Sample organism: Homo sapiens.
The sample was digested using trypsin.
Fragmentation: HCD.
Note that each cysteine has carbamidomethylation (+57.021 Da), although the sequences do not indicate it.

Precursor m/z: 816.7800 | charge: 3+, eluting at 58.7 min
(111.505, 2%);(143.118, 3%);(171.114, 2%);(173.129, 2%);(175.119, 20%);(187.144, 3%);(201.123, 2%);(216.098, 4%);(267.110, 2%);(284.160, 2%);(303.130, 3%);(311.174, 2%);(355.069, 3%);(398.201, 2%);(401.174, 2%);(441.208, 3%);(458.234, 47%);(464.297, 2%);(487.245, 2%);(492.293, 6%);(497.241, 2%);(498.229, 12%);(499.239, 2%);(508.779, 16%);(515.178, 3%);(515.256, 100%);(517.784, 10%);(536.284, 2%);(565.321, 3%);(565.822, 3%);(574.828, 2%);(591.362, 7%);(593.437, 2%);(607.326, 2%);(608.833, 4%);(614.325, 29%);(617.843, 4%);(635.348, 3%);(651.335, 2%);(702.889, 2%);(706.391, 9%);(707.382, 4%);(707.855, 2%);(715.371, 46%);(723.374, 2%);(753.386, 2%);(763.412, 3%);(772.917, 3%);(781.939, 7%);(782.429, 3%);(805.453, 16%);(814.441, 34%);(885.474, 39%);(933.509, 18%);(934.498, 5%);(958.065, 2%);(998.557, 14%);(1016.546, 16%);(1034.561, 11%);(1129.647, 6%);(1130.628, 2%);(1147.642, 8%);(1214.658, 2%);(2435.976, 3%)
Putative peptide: AVLAHVDVQTLSSQLAVTVGPGER selected as M+1
Est. probability: 90%
Competing matches: -
Formula: C106H179N31O35
Calculated mass: 2446.3180 Da
Intensity explained: 89%
Organism: Homo sapiens
Precursor neutral mass: 2447.318 Da (M+1 peak)
Peak assignments: 175.119 -> y1, 458.234 -> y4, 515.256 -> y5, 614.325 -> y6, 715.371 -> y7, 814.441 -> y8, 885.474 -> y9, 998.557 -> y10, 607.326 -> y12²⁺, 707.382 -> y14²⁺, 171.114 -> b2, 492.293 -> b5, 591.362 -> b6, 706.391 -> b7, 805.453 -> b8, 933.509 -> b9, 1034.561 -> b10, 517.784 -> b10²⁺, 1147.642 -> b11, 617.843 -> b12²⁺, 781.939 -> b15²⁺, 441.208 -> y4-NH3, 497.241 -> y5-H2O, 498.229 -> y5-NH3, 1016.546 -> b10-H2O, 508.779 -> b10-H2O²⁺, 1129.647 -> b11-H2O, 1130.628 -> b11-NH3, 565.321 -> b11-H2O²⁺, 565.822 -> b11-NH3²⁺, 608.833 -> b12-H2O²⁺, 772.917 -> b15-H2O²⁺, 143.118 -> a2, 464.297 -> a5, 173.129 -> int LS-CO, 201.123 -> int LS, 216.098 -> int SQ, 303.130 -> int SSQ